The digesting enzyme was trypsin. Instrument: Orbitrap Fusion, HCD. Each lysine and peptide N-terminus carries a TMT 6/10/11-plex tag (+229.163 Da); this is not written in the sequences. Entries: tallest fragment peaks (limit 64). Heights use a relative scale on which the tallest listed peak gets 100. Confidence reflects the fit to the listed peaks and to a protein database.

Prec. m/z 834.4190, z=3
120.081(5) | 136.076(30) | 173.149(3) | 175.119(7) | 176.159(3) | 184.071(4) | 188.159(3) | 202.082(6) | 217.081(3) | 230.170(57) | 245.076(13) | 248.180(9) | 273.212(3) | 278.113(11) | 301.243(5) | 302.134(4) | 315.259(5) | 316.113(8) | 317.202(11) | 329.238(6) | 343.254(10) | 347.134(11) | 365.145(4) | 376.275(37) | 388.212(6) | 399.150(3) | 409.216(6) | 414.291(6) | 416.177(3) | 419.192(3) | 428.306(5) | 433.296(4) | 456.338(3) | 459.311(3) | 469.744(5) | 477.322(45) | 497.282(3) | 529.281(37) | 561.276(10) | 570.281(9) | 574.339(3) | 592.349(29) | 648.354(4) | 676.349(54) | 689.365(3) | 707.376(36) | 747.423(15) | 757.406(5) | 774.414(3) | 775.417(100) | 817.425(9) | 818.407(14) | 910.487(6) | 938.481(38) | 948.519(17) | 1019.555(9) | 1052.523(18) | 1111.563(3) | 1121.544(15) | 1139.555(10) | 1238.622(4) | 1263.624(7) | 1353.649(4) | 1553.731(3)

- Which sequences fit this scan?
  - SPDFVYNSVDEAIQDDTK (high, 99%)

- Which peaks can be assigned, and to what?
  120.081: F immonium
136.076: Y immonium
184.071: int(NS-H2O)
202.082: int(NS)
217.081: int(DT)
230.170: whole tag
245.076: int(DE)
278.113: int(YN)
302.134: int(SVD)
316.113: int(DEA)
317.202: b1
347.134: int(YNS-H2O)
365.145: int(YNS)
376.275: y1
409.216: y5-H2O++
416.177: int(NSVD)
459.311: y2-H2O
477.322: y2
529.281: b3
574.339: y3-H2O
592.349: y3
648.354: a4
676.349: b4
689.365: y4-H2O
707.376: y4
747.423: a5
757.406: b5-H2O
775.417: b5
817.425: y5-H2O
818.407: y5-NH3
910.487: a6
938.481: b6
948.519: y6
1019.555: y7
1052.523: b7
1111.563: a8
1121.544: b8-H2O
1139.555: b8
1238.622: b9
1263.624: y9
1353.649: b10
1553.731: b12